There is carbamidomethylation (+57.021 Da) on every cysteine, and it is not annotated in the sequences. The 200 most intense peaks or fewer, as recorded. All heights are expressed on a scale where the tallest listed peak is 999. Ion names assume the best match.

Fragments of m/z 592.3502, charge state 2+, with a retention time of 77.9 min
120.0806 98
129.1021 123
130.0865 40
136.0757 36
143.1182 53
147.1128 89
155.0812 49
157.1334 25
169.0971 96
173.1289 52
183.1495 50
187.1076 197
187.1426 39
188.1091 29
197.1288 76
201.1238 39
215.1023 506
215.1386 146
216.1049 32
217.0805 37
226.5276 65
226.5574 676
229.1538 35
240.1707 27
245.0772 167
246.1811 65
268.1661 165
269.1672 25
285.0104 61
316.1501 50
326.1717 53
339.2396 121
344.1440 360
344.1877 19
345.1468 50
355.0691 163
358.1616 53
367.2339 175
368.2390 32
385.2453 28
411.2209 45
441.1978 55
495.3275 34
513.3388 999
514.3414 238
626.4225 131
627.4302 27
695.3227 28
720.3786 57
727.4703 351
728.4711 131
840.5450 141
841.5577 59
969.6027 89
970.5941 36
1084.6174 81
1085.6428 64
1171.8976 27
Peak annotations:
ion	m/z
y1-H2O	129.1021
y1-NH3	130.0865
y1	147.1128
int(PG)	155.0812
a2	187.1076
int(IT-CO)	187.1426
a2 M+1	188.1091
int(IT-H2O)	197.1288
b2	215.1023
int(IT)	215.1386
b2 M+1	216.1049
int(DE-CO)	217.0805
y2-NH3	229.1538
int(DE)	245.0772
y2	246.1811
int(IPG)	268.1661
int(IPG) M+1	269.1672
a3	316.1501
b3	344.1440
b3 M+1	345.1468
int(DEI)	358.1616
int(PGLV)	367.2339
int(PGLV) M+1	368.2390
y5	513.3388
y5 M+1	514.3414
y6	626.4225
y6 M+1	627.4302
y7	727.4703
y7 M+1	728.4711
y9	969.6027
y10	1084.6174
Potential peptides:
1) VDEITIPGLVK: firm, 99%
Mods: none; Chemical formula: C54H94N12O17; Calculated mass: 1182.6860 Da; Precursor error: -0.1 ppm; Species: Fervidobacterium changbaicum; Stretches of unproven order: P7-L9

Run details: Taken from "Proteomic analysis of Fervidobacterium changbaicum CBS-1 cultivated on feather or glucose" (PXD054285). Organism of origin: Fervidobacterium changbaicum. Cleaved with trypsin. Data were collected on Orbitrap Exploris 480.